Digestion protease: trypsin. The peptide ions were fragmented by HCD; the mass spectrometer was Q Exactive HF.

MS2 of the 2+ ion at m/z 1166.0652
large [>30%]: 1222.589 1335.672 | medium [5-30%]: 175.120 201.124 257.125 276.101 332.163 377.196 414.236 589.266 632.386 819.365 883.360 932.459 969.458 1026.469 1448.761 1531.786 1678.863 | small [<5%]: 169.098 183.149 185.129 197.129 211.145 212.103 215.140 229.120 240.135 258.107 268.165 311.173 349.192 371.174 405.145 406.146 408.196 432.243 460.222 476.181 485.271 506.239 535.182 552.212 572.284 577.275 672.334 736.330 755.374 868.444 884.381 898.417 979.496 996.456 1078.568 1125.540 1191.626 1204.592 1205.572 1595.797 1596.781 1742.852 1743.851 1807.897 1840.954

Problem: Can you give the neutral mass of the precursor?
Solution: The neutral mass is 2330.116 Da, from (m/z − 1.00728) × 2.

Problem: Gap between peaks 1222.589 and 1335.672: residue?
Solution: The gap equals 113.083 and corresponds to leucine or isoleucine (L/I), which has a residue mass of 113.084.

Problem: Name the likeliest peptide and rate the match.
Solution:
1. LAM[Oxidation]QEFM[Oxidation]ILPVGASSFAEAMR	0.99

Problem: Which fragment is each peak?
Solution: y1 175.120; int LP-CO 183.149; b2 185.129; int PV 197.129; int LP 211.145; int QE 258.107; b3-CH4SO 268.165; int M[Oxidation]Q 276.101; b3 332.163; y3 377.196; int M[Oxidation]QE 405.145; int FM[Oxidation]I 408.196; b4 460.222; int AM[Oxidation]QE 476.181; y4 506.239; int M[Oxidation]QEF 552.212; y5 577.275; b5 589.266; b6-CH4SO 672.334; b6 736.330; b7 883.360; y8 898.417; b8-CH4SO 932.459; y9 969.458; b8 996.456; y10 1026.469; y11 1125.540; y12-H2O 1204.592; y12-NH3 1205.572; y12 1222.589; y13 1335.672; y14 1448.761; y15-CH4SO 1531.786; y15 1595.797; y16-CH4SO 1678.863; y16 1742.852; y16 M+1 1743.851; b17-H2O 1807.897

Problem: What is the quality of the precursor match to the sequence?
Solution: Calculation gives m/z 1166.0627, hence an error of +2.1 ppm.

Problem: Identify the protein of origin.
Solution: Enolase (enol-1, Q27527, Caenorhabditis elegans), residues 163 to 183.

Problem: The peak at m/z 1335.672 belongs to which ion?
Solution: m/z 1335.672 is due to y13, that is, the last 13 residues (LPVGASSFAEAMR), charge 1+.

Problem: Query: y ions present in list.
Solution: y1, y3, y4, y5, y8, y9, y10, y11, y12, y13, y14, y15 and y16.